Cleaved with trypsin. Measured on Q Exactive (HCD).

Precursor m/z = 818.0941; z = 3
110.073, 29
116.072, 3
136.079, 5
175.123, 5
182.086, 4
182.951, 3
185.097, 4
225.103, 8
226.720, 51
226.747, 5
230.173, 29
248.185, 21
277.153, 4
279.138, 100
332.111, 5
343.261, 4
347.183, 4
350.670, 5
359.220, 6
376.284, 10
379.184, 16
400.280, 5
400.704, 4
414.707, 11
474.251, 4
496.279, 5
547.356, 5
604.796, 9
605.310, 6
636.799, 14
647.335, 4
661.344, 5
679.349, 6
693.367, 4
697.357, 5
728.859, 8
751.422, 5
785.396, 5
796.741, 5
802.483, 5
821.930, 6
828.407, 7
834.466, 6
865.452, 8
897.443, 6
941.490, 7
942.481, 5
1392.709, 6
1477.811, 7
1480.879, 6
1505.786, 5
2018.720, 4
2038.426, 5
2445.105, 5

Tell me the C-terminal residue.
Tyrosine, symbol Y.

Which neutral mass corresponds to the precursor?
Computed: 2451.260 Da. Method: (m/z − 1.00728) × 3.

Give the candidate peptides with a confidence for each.
1. (+229.16)-EHGM(+15.99)GAIC(+57.02)NGIALHSPGLIPY - very high, 99%

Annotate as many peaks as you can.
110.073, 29 immonium H
116.072, 3 n/a
136.079, 5 immonium Y
175.123, 5 n/a
182.086, 4 y(1)+
182.951, 3 n/a
185.097, 4 internal-SP
225.103, 8 internal-HS
226.720, 51 n/a
226.747, 5 n/a
230.173, 29 whole tag
248.185, 21 n/a
277.153, 4 b(3)++
279.138, 100 y(2)+
332.111, 5 internal-C(+57.02)NG
343.261, 4 n/a
347.183, 4 n/a
350.670, 5 b(4)++
359.220, 6 b(1)+
376.284, 10 n/a
379.184, 16 b(5)++
400.280, 5 n/a
400.704, 4 n/a
414.707, 11 b(6)++
474.251, 4 n/a
496.279, 5 b(2)+
547.356, 5 n/a
604.796, 9 n/a
605.310, 6 n/a
636.799, 14 b(10)++
647.335, 4 n/a
661.344, 5 n/a
679.349, 6 n/a
693.367, 4 b(5)-CH4SO+
697.357, 5 n/a
728.859, 8 b(12)++
751.422, 5 n/a
785.396, 5 b(13)++
796.741, 5 n/a
802.483, 5 n/a
821.930, 6 n/a
828.407, 7 b(6)+
834.466, 6 n/a
865.452, 8 y(8)-H2O+
897.443, 6 b(15)++
941.490, 7 b(7)+
942.481, 5 b(7)+ iso1
1392.709, 6 b(12)-CH4SO+
1477.811, 7 n/a
1480.879, 6 n/a
1505.786, 5 b(13)-CH4SO+
2018.720, 4 n/a
2038.426, 5 n/a
2445.105, 5 n/a

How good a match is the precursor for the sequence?
With a calculated m/z of 818.0820, the error comes to +14.8 ppm.

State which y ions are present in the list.
y1 and y2.